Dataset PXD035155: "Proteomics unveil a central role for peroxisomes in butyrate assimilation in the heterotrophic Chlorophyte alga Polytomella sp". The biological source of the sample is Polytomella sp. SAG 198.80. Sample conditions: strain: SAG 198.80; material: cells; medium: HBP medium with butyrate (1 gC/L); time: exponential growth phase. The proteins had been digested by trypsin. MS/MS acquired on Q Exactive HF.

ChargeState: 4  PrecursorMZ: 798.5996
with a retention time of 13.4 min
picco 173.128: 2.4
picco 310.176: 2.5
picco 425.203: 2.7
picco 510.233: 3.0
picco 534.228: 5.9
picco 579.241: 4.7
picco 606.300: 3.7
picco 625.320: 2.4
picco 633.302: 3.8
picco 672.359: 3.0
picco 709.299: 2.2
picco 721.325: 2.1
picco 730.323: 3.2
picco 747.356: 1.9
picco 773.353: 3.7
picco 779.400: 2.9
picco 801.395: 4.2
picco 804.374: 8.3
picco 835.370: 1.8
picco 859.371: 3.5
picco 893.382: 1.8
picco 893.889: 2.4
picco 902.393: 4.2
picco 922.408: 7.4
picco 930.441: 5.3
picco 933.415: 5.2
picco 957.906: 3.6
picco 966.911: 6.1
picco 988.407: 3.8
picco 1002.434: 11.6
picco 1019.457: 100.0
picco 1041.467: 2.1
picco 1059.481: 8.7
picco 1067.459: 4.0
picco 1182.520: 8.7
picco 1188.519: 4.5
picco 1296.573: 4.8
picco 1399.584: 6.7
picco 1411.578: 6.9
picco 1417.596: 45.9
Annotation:
* 633.302 = y5
* 747.356 = y6 +N
* 804.374 = y7 +G
* 933.415 = y8 +E
* 1417.596 = y12
* 709.299 = y12 2+
* 773.353 = y13 2+ +K
* 902.393 = y15 2+ +EE
* 966.911 = y16 2+ +E
* 1002.434 = y17 2+ +A
* 672.359 = b6
* 801.395 = b7 +E
* 930.441 = b8 +E
* 1059.481 = b9 +E
* 1188.519 = b10 +E
* 730.323 = y6-NH3
* 1399.584 = y12-H2O
* 893.382 = y15-H2O 2+
* 893.889 = y15-NH3 2+
* 957.906 = y16-H2O 2+
* 1041.467 = b9-H2O
* 173.128 = a2
Assignment: TVDKEVEEEEAEEEKPEEEEGNVEEEK
Estimated probability: 99%
Other candidates: none close
Modifications: none
Chemical formula: C130H203N31O62
Intensity explained: 45%
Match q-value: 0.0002
Protein match: Histidine kinase/HSP90-like ATPase domain-containing protein (PPAR00522_LOCUS4329, A0A7S0YC02)
Precursor neutral mass: 3190.369 Da
Apparently also in the isolation window: SVDNYPSNDC(+57.02)LGTR, 2+, precursor 799.35. Ions: b5 579.241, y5 606.300, y6 721.325, y7 835.370, y8 922.408, y9 1019.457, y10 1182.520